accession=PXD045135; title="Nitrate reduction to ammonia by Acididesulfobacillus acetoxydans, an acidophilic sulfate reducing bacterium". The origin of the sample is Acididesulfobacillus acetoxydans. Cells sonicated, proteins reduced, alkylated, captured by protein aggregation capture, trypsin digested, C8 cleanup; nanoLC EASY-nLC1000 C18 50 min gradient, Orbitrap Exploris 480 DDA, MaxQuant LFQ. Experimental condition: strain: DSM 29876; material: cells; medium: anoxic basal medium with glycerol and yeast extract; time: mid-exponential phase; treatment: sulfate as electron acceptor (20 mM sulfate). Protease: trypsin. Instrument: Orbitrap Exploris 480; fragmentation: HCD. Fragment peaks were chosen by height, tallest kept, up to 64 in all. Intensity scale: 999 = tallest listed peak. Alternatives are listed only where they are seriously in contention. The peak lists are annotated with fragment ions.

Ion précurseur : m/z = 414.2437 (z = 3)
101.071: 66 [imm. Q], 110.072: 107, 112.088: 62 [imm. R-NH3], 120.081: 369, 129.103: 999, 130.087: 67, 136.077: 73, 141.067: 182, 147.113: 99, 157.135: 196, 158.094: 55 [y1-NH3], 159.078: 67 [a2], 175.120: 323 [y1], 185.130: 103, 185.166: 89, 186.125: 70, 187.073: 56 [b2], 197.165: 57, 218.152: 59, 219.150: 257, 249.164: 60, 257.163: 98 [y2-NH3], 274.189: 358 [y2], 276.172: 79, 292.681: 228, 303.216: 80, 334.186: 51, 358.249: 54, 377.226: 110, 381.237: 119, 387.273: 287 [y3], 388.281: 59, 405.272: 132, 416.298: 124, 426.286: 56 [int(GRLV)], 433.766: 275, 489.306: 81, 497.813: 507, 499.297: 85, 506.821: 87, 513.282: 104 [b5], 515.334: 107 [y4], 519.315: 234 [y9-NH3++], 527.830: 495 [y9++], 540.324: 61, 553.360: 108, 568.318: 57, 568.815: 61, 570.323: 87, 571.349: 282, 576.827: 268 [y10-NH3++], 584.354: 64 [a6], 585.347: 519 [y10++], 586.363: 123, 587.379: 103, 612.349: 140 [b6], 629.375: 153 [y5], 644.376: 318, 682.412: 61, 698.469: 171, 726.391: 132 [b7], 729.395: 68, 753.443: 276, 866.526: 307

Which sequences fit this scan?
ADGRLVNQIVR (prob. 0.99)
Probably co-isolated: VFKLAEHLKR, 3+, precursor 414.26. Ions: 303.216 -> y2, 416.298 -> y3, 553.360 -> y4, 753.443 -> y6, 866.526 -> y7